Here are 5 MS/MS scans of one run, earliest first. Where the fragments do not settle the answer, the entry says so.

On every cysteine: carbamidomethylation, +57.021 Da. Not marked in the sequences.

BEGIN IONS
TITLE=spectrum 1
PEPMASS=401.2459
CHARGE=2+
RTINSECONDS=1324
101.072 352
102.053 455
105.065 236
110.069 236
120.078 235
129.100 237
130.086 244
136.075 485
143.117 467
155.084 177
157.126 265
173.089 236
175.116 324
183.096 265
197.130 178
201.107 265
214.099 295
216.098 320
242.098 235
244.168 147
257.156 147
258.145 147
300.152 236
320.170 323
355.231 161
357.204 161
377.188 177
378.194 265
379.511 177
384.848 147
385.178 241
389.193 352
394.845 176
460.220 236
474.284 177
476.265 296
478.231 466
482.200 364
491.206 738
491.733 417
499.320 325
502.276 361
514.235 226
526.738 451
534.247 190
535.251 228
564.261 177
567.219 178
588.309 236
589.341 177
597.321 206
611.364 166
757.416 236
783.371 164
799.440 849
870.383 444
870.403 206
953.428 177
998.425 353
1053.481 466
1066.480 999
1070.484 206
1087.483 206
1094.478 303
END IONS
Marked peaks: none
Match: none found

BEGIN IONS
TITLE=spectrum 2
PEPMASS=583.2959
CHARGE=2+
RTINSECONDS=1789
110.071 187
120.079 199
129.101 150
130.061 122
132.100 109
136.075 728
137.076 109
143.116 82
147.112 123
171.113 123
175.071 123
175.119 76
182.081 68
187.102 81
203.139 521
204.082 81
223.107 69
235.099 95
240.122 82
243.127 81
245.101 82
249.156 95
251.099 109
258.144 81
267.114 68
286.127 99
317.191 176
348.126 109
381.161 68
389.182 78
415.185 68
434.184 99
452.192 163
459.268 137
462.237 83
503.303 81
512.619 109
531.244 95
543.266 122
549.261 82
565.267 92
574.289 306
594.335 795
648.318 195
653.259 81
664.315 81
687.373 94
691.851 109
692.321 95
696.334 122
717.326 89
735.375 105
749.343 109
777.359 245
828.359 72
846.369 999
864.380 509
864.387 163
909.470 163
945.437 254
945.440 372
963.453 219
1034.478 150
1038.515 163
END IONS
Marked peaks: {"132.10": "y1+", "203.14": "y2+", "267.11": "b2+", "452.19": "b4+", "648.32": "b6+", "777.36": "b7+", "389.18": "b7++", "864.39": "b8+", "963.45": "b9+", "1034.48": "b10+", "434.18": "b4-H2O+", "846.37": "b8-H2O+", "945.44": "b9-H2O+", "574.29": "prec-H2O++", "258.14": "internal-SVA", "110.07": "imm(H)"}
Match: EHNAPVESVAL (90%)

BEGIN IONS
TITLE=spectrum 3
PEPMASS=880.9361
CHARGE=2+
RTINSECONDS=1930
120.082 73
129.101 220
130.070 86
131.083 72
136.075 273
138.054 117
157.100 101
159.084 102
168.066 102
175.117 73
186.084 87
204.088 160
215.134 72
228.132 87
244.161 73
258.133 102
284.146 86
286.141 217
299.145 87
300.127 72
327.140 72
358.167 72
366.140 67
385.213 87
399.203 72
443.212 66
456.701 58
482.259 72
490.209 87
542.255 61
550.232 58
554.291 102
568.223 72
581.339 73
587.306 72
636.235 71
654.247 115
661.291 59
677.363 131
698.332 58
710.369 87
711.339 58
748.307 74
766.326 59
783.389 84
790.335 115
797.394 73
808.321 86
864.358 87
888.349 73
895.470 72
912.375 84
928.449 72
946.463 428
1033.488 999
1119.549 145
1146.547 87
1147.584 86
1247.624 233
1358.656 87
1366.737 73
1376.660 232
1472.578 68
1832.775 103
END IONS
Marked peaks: {"244.16": "y2+", "677.36": "y6+", "946.46": "y9+", "1033.49": "y10+", "1247.62": "y12+", "1376.66": "y13+", "157.10": "b2+", "286.14": "b3+", "385.21": "b4+", "928.45": "y9-H2O+", "1358.66": "y13-H2O+", "710.37": "b7-H2O+", "797.39": "b8-H2O+", "129.10": "a2+", "120.08": "imm(F)"}
Match: GVEVETISPGDGQTFPK (99%)

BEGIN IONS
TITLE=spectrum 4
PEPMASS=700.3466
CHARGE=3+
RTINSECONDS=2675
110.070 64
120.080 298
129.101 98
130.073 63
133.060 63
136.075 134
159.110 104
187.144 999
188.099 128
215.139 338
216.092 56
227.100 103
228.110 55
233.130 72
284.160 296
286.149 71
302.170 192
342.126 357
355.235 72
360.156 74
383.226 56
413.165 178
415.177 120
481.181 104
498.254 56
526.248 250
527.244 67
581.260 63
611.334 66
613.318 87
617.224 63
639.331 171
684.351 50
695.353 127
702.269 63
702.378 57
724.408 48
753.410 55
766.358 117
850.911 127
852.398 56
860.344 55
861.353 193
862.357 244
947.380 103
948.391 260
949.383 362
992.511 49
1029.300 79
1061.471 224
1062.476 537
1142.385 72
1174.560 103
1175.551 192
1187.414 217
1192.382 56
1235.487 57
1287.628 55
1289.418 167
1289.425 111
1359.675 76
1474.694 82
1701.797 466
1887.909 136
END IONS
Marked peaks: none
Match: no peptide assigned

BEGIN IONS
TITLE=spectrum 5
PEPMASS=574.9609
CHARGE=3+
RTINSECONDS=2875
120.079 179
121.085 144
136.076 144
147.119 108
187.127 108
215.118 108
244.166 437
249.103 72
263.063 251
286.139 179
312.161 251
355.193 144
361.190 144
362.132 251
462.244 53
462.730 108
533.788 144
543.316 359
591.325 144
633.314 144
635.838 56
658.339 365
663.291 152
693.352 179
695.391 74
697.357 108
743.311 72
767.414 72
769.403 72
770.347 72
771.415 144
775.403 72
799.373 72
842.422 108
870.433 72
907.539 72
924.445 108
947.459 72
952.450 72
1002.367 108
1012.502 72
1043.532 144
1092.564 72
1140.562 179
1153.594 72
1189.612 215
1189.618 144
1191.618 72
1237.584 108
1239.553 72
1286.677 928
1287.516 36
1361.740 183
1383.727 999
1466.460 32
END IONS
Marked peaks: none
Match: not identified

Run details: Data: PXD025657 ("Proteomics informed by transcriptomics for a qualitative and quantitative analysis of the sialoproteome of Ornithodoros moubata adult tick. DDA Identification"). Sample organism: Ornithodoros moubata. Recorded for this sample: material: saliva; time: adult. Protease: trypsin. Run on TripleTOF 6600.